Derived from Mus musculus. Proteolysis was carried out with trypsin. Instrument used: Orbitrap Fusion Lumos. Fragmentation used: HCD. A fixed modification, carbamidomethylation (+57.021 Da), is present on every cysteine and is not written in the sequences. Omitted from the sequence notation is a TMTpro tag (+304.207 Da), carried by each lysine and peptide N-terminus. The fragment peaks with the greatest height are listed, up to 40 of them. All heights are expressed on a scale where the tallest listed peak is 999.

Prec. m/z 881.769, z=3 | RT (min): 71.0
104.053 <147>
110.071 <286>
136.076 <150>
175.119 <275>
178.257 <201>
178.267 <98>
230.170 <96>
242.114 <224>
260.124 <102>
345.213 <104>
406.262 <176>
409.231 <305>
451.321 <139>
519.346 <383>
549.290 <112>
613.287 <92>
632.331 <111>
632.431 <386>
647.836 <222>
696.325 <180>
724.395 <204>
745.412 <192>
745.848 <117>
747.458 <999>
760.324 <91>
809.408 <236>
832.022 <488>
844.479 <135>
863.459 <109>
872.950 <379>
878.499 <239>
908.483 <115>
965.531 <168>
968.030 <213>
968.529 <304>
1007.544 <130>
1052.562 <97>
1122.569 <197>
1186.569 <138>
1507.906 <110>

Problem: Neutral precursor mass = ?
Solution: Taking the proton mass 1.00728 off the m/z and then multiplying by 3 gives 2642.285 Da.

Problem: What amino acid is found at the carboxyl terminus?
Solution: The residue is arginine (R).

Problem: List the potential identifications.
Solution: TIIDMSSANGVDYVIM(+15.99)GM(+15.99)PHR - 99%

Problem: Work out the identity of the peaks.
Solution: 104.05 -> Imm-M, 110.07 -> Imm-H, 136.08 -> Imm-Y, 175.12 -> y_1, 406.26 -> b_1, 409.23 -> y_3, 519.35 -> b_2, 549.29 -> y_5-CH4SO, 613.29 -> y_5, 632.43 -> b_3, 696.33 -> y_6-CH4SO, 747.46 -> b_4, 760.32 -> y_6, 809.41 -> y_7-CH4SO, 878.50 -> b_5, 908.48 -> y_8-CH4SO, 965.53 -> b_6, 1052.56 -> b_7, 1186.57 -> y_10-CH4SO

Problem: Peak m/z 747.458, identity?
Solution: The peak at m/z 747.458 is assigned to b_4, which represents the first 4 residues (TIID), charge 1+.